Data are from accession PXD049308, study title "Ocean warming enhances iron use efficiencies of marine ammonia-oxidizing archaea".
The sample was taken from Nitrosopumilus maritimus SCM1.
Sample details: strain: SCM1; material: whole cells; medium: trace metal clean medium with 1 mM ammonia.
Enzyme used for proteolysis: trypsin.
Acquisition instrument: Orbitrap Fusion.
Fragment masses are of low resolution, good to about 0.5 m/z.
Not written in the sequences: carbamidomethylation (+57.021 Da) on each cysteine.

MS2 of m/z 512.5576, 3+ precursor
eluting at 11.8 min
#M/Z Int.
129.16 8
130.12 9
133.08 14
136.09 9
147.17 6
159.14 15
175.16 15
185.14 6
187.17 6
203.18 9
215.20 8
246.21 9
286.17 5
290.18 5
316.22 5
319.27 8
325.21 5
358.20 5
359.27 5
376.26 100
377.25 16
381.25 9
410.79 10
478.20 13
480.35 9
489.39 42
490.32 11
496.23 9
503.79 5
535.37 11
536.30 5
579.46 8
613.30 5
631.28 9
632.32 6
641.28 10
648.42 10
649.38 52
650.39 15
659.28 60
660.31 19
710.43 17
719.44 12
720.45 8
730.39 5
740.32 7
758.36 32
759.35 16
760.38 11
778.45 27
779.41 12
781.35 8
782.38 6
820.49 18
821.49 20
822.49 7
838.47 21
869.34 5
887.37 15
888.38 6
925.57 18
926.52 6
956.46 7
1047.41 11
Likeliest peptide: EHGGDYVECIGSGR
Probability: 99%
Formula: C62H94N20O24S
Share of listed intensity explained: 61%
Assignments: y1 at 175.16, y3 at 319.27, y4 at 376.26, y5 at 489.39, y6 at 649.38, y6(2+) at 325.21, y7 at 778.45, b5 at 496.23, b6 at 659.28, b7 at 758.36, b8 at 887.37, b9 at 1047.41, y2-17 at 215.20, y4-18 at 358.20, b5-18 at 478.20, b6-18 at 641.28, b7-18 at 740.32, b8-18 at 869.34, a6 or y6-18 at 631.28, immonium Y at 136.09, y4 M+1 at 377.25, y5 M+1 at 490.32, y6 M+1 at 650.39, b6 M+1 at 660.31, b7 M+1 at 759.35, y7 M+1 at 779.41, b8 M+1 at 888.38